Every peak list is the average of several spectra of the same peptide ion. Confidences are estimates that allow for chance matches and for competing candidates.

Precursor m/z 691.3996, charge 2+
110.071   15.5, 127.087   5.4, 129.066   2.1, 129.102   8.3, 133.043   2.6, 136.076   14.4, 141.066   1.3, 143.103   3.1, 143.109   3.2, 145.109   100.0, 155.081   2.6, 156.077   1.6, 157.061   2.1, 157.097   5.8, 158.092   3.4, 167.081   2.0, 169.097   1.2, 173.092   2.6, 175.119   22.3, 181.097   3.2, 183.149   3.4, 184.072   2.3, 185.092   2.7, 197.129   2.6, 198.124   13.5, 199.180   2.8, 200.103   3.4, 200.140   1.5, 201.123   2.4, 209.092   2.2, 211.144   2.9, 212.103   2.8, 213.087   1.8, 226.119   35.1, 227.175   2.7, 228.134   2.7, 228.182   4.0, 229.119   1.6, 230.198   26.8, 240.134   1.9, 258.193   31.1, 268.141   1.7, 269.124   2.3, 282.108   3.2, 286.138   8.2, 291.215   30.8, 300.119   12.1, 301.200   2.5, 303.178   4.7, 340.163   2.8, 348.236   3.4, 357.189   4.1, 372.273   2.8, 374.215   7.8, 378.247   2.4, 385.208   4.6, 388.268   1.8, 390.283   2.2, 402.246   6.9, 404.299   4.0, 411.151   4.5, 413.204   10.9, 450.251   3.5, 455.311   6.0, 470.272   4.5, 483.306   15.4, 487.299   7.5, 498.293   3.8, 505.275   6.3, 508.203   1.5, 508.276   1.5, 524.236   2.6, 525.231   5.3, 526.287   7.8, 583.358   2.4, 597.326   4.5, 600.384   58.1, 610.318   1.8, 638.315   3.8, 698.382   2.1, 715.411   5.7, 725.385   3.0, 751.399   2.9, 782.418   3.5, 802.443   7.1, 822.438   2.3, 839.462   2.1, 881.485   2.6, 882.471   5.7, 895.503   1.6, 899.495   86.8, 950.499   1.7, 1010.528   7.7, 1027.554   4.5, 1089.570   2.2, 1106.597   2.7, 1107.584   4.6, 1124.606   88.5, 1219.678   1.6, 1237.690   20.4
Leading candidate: [iTRAQ4plex]-LPQPSDLLAQR, very strong, 99%
Elemental formula: C58[13C]3H104N17[15N]O18 | Share of listed intensity explained: 74% | Residues whose order the peaks leave open: none
Ion assignments:
intact tag: 145.109
int PS-28: 157.097
y1-17: 158.092
int PS-18: 167.081
y1: 175.119
int PS: 185.092
int PQ-28: 198.124
int LL-28: 199.180
int AQ: 200.103
int DL-28: 201.123
int PQ: 226.119
int LL: 227.175
int DL: 229.119
a1: 230.198
b1: 258.193
int PSD-18: 282.108
int PSD: 300.119
y2: 303.178
y3-17: 357.189
y3: 374.215
int PSDL: 413.204
y8^2+: 450.251
a3: 455.311
y4-17: 470.272
b3: 483.306
y4: 487.299
y9-18^2+: 505.275
int PQPSD: 525.231
int PSDLL: 526.287
y5-17: 583.358
int PSDLLA: 597.326
y5: 600.384
int PQPSDL: 638.315
y6-17: 698.382
y6: 715.411
b6: 782.418
y7: 802.443
y8-18: 881.485
y8-17: 882.471
b7: 895.503
y8: 899.495
y9-17: 1010.528
y9: 1027.554
y10-18: 1106.597
y10-17: 1107.584
y10: 1124.606

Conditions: Taxonomy: Plasmodium falciparum. Fragmentation type: HCD.